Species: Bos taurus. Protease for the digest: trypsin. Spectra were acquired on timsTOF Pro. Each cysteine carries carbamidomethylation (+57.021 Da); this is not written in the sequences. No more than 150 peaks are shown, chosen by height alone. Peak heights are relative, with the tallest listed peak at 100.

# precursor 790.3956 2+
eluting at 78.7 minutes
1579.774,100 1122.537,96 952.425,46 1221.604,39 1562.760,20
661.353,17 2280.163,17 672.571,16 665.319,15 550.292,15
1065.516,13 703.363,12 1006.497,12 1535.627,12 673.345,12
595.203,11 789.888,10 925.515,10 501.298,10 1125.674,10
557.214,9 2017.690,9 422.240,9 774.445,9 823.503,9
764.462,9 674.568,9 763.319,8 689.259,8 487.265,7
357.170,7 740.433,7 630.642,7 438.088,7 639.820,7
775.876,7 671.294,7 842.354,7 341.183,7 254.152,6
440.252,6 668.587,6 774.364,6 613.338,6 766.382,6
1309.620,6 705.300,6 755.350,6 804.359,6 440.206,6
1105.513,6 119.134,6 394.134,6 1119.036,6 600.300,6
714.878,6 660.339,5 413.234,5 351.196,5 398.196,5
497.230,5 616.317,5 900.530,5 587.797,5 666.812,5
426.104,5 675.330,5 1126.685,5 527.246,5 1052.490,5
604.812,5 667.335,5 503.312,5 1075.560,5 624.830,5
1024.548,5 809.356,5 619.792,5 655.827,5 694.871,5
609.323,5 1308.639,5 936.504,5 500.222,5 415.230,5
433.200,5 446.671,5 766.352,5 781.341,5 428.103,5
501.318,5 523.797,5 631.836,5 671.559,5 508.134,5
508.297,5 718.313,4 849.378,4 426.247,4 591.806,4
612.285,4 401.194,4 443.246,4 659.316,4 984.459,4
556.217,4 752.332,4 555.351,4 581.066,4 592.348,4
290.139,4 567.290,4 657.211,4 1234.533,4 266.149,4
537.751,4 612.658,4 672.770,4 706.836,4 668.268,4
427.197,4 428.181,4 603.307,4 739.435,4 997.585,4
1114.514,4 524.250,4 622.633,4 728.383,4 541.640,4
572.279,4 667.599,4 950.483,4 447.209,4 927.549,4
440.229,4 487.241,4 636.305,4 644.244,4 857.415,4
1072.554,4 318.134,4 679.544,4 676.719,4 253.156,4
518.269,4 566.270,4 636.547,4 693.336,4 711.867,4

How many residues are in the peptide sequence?
The peptide is 15 residues long.

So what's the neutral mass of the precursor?
1578.777 Da, i.e. (m/z − 1.00728) × 2.

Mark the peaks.
- 290.139: y2
- 550.292: y4
- 665.319: y5
- 766.382: y6
- 952.425: y8
- 1065.516: y9
- 1122.537: y10
- 1221.604: y11
- 1308.639: y12
- 524.250: y9-H2O^2+
- 1105.513: y10-NH3
- 254.152: b3-H2O
- 341.183: b4-H2O
- 440.252: b5-H2O

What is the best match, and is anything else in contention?
GTISVGIDATDLFDR (high, 99%)

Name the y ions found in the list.
y2, y4, y5, y6, y8, y9, y10, y11 and y12.